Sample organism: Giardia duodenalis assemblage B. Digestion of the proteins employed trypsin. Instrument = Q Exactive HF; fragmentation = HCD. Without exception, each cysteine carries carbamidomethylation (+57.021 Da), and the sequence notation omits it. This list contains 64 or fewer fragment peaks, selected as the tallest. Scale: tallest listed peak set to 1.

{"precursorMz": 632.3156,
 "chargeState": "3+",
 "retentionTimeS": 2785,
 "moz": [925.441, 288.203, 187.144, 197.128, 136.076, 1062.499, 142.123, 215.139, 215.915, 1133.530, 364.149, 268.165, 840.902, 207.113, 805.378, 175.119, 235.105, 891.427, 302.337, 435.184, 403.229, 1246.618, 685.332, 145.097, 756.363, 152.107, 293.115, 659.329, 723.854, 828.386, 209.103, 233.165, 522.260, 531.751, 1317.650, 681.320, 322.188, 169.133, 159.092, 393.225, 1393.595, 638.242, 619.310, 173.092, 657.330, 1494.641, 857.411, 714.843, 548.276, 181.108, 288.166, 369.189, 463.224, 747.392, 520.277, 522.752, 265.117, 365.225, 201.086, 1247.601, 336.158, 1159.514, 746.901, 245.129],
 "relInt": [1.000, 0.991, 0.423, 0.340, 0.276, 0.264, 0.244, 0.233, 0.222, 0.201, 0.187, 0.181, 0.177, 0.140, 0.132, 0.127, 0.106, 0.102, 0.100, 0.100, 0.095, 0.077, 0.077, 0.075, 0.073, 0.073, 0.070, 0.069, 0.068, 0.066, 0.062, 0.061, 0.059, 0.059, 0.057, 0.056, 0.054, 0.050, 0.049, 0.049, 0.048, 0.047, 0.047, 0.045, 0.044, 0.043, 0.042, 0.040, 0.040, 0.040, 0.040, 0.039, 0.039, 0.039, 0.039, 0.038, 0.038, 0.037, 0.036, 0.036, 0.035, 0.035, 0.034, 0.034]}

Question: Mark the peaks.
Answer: 136.076 -> Y immonium; 145.097 -> int TA-CO; 173.092 -> int TA; 175.119 -> y1+; 181.108 -> int AH-CO; 187.144 -> a2+; 197.128 -> b2-H2O+; 201.086 -> int EA; 207.113 -> int AY-CO; 209.103 -> int AH; 215.139 -> b2+; 235.105 -> int AY; 245.129 -> int PF; 265.117 -> int YE-CO; 268.165 -> b3-H2O+; 288.203 -> y2+; 293.115 -> int YE; 322.188 -> int LAH; 336.158 -> int TAY; 364.149 -> int AYE; 393.225 -> int ALAH; 403.229 -> y3+; 435.184 -> int AYEA; 463.224 -> y7++; 522.752 -> y8-H2O++; 531.751 -> y8++; 638.242 -> int PFYDD; 659.329 -> y11++; 681.320 -> y5+; 714.843 -> y12-H2O++; 723.854 -> y12++; 805.378 -> y13++; 828.386 -> y6+; 840.902 -> y14++; 891.427 -> y15++; 925.441 -> y7+; 1062.499 -> y8+; 1133.530 -> y9+; 1246.618 -> y10+; 1317.650 -> y11+

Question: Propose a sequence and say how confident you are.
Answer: ITAYEALAHPFYDDLR
P(correct): 99%

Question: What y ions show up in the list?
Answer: y1, y2, y3, y5, y6, y7, y8, y9, y10, y11, y12, y13, y14 and y15.

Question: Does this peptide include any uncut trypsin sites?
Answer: No site was missed.

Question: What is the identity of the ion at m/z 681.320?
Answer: The peak at m/z 681.320 is assigned to y5+, which represents the last 5 residues (YDDLR), charge 1+.